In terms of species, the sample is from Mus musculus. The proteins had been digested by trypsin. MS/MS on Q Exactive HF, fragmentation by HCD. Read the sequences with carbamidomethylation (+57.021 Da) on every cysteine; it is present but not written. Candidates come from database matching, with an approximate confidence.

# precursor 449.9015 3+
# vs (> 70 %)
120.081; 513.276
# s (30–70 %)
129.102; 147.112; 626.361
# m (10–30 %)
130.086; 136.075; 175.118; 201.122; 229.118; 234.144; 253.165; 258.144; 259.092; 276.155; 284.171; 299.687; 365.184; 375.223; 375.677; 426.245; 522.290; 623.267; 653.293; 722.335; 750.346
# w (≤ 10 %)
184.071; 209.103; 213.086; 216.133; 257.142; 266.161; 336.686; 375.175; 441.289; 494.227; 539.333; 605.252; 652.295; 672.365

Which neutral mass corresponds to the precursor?
Evaluating 3 × (m/z − 1.00728) gives 1346.683 Da.

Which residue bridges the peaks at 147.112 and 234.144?
Spacing 87.032 -> serine (S), residue mass 87.032.

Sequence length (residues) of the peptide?
11 residues.

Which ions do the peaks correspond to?
147.112 -> y1 +K, 234.144 -> y2 +S, 365.184 -> y3 +M, 494.227 -> y4 +E, 623.267 -> y5 +E, 722.335 -> y6 +V, 513.276 -> b4, 257.142 -> b4++, 626.361 -> b5 +I, 129.102 -> y1-H2O, 130.086 -> y1-NH3, 216.133 -> y2-H2O, 253.165 -> b2-NH3, 201.122 -> internal DI-CO, 229.118 -> internal DI, 259.092 -> internal EE

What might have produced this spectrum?
IRQDIVEEMSK [99%]

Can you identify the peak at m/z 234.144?
m/z 234.144 is y2: the last 2 residues (SK), charge 1+.